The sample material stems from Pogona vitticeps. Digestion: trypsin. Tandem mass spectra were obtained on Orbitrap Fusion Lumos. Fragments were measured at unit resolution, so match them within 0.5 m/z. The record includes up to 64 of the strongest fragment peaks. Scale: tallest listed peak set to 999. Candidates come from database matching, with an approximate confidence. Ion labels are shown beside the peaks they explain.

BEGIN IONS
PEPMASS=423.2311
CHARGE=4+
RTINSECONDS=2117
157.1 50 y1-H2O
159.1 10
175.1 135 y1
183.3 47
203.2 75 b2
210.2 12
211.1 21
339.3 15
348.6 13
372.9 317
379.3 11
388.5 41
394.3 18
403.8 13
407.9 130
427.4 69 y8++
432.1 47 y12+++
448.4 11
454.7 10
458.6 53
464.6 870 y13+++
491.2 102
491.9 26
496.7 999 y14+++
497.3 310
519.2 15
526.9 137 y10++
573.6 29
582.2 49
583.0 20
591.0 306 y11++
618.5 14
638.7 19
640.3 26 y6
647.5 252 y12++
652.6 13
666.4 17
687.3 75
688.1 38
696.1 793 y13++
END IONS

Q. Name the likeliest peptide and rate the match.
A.
- TTPPLQAKGRGSSFSR (0.99)

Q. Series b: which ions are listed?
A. b2.

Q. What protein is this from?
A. Myelin basic protein (MBP, A0ABM5GB13), residues 291 to 306.